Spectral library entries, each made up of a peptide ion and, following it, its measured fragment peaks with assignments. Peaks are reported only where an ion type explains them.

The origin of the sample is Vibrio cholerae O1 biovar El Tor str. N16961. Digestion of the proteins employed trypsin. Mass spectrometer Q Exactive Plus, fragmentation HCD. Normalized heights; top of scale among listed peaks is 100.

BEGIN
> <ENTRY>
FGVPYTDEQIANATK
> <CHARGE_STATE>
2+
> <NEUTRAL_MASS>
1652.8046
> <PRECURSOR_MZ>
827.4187
|Ion m/z|Int. [%]|Annotation|
|:---|:---|:---|
|120.081|36|Imm-F|
|129.102|29|y1-H2O|
|136.075|37|Imm-Y|
|147.112|27|y1|
|205.097|59|b2|
|504.272|33|y5|
|675.828|77|y12++|
|989.494|55|y9|
|1090.535|81|y10|
|1253.590|43|y11|
|1350.645|100|y12|
END
Est. probability: 90%

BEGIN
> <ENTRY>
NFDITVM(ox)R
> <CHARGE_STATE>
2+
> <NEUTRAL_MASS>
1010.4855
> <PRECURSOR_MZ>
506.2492
|Ion m/z|Int. [%]|Annotation|
|:---|:---|:---|
|120.080|100|Imm-F|
|175.118|24|y1|
|234.123|61|a2|
|262.117|19|b2|
|458.270|27|y4-CH4SO|
|522.272|27|y4|
|571.352|27|y5-CH4SO|
|635.356|18|y5|
|686.382|70|y6-CH4SO|
|750.377|37|y6|
END
Est. probability: 99%

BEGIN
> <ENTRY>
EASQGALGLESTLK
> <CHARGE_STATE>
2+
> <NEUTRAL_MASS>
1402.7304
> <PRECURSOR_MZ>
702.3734
|Ion m/z|Int. [%]|Annotation|
|:---|:---|:---|
|101.071|11|Imm-Q|
|129.102|20|y1-H2O|
|130.086|10|y1-NH3|
|147.113|16|y1|
|173.092|21|a2|
|183.076|14|b2-H2O|
|186.087|15|internal QG|
|198.087|14|internal SQ-H2O|
|201.087|18|b2|
|216.098|25|internal SQ|
|269.124|12|internal ASQ-H2O|
|270.107|13|b3-H2O|
|287.134|11|internal ASQ|
|361.243|11|y3|
|398.165|10|b4-H2O|
|448.277|21|y4|
|455.187|34|b5-H2O|
|526.224|14|b6-H2O|
|577.318|20|y5|
|690.403|11|y6|
|747.423|100|y7|
|860.512|66|y8|
|931.546|24|y9|
|988.566|96|y10|
|1099.597|11|y11-NH3|
|1203.653|14|y12|
END
Est. probability: 99%

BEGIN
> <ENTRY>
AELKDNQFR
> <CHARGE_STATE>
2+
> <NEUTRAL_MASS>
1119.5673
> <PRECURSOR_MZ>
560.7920
|Ion m/z|Int. [%]|Annotation|
|:---|:---|:---|
|101.071|21|Imm-Q|
|102.055|17|Imm-E|
|120.081|31|Imm-F|
|173.092|31|a2|
|175.119|34|y1|
|201.087|45|b2|
|404.207|21|y6++|
|460.751|26|y7++|
|564.289|29|y4|
|679.315|100|y5|
|807.410|73|y6|
|920.493|40|y7|
END
Est. probability: 99%

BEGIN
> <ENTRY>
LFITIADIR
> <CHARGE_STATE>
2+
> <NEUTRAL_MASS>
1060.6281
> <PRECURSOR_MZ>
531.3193
|Ion m/z|Int. [%]|Annotation|
|:---|:---|:---|
|120.080|91|Imm-F|
|233.163|90|a2|
|261.159|24|b2|
|288.201|100|y2|
|688.394|77|y6|
|801.477|75|y7|
|948.536|34|y8|
END
Est. probability: 98%

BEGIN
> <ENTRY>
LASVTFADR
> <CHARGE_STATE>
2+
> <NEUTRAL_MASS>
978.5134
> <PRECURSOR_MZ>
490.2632
|Ion m/z|Int. [%]|Annotation|
|:---|:---|:---|
|120.081|100|Imm-F|
|157.133|33|a2|
|175.119|59|y1|
|185.128|28|b2|
|371.229|11|b4|
|508.250|11|y4|
|609.295|56|y5|
|795.396|85|y7|
|866.429|33|y8|
END
Est. probability: 99%